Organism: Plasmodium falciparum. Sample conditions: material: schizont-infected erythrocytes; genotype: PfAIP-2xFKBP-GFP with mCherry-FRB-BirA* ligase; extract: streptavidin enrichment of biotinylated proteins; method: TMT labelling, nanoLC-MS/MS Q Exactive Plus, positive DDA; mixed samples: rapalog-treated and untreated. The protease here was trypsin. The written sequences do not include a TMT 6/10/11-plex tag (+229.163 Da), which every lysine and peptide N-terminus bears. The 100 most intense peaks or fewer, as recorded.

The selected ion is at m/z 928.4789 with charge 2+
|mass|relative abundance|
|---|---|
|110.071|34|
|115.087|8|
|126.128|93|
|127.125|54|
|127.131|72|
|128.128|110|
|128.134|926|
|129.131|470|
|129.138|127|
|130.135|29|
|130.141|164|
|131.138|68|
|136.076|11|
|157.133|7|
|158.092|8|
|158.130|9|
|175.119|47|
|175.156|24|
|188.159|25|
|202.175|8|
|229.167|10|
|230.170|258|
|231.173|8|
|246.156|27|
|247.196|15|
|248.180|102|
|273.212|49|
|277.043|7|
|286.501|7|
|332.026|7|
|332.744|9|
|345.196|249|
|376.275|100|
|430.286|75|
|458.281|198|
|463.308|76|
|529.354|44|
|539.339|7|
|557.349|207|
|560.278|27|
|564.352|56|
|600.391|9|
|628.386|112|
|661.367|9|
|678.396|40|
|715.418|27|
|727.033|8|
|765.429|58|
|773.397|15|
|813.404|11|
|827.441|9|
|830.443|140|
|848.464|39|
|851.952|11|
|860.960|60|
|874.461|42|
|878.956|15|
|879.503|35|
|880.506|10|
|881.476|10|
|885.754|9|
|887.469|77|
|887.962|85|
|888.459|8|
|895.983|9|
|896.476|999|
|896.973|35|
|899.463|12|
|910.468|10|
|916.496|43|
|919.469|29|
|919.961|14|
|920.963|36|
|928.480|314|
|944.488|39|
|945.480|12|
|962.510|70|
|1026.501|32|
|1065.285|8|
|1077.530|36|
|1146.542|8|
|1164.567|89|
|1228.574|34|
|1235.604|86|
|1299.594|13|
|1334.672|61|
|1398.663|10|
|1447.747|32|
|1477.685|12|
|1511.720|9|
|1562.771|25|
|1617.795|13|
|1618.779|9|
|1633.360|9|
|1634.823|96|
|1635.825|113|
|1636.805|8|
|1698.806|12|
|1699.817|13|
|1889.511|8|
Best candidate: DIVASN[+0.9840]NM[+15.9949]SNTSK (0.99)
Molecular formula: C70[13C]8H132N18[15N]2O29S
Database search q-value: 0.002
Source protein: Polyadenylate-binding protein-interacting protein 1, putative (PF3D7_1107300, Q8IIS9)
Location: 1756-1768
Organism: Plasmodium falciparum
Order not shown by the fragments: none
Fragment matches:
126.128,tag reporter
127.125,tag reporter
127.131,tag reporter
128.128,tag reporter
128.134,tag reporter
129.131,tag reporter
129.138,tag reporter
130.135,tag reporter
130.141,tag reporter
131.138,tag reporter
230.170,tag ion
231.173,tag ion+i
345.196,b(1)
376.275,y(1)
430.286,a(2)
458.281,b(2)
463.308,y(2)
529.354,a(3)
539.339,b(3)-H2O
557.349,b(3)
564.352,y(3)
600.391,a(4)
628.386,b(4)
661.367,y(4)-NH3
678.396,y(4)
715.418,b(5)
765.429,y(5)
830.443,b(6)
848.464,y(6)-CH4SO
896.476,p-CH4SO^2
896.973,p-CH4SO^2+i
916.496,a(7)
919.469,p-H2O^2
928.480,p^2
944.488,b(7)
962.510,y(7)-CH4SO
1026.501,y(7)
1077.530,y(8)-CH4SO
1164.567,y(9)-CH4SO
1228.574,y(9)
1235.604,y(10)-CH4SO
1299.594,y(10)
1334.672,y(11)-CH4SO
1398.663,y(11)
1447.747,y(12)-CH4SO